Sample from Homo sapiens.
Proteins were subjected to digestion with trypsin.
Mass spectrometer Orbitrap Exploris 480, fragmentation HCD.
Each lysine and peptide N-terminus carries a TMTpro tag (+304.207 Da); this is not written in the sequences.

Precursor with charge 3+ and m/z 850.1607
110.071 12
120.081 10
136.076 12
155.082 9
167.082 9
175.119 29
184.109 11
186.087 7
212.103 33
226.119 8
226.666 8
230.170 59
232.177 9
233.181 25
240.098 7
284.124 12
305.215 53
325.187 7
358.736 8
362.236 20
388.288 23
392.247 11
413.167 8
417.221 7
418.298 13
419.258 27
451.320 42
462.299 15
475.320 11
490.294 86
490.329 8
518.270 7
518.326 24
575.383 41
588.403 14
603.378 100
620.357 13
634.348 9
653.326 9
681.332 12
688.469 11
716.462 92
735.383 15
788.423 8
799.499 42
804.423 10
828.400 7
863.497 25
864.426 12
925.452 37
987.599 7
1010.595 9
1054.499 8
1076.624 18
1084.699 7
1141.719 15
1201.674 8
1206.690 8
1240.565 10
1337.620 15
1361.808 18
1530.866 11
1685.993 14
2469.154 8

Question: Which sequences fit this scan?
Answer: GQILM(ox)PNIGYGSNKK (prob. 99%)

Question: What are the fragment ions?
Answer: imm. Y 136.076, intact tag 305.215, internal PNI 325.187, b(1) 362.236, y(1) 451.320, a(2) 462.299, b(2) 490.294, a(3) 575.383, b(3) 603.378, a(4) 688.469, b(4) 716.462, b(5)-CH4SO 799.499, b(5) 863.497, b(7)-CH4SO 1010.595, y(4) 1084.699, y(5) 1141.719, y(7) 1361.808, y(10) 1685.993

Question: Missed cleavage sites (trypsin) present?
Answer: Count: 1. Location: after K14.

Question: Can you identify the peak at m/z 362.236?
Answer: m/z 362.236 is due to b(1), that is, the first residue (G), charge 1+.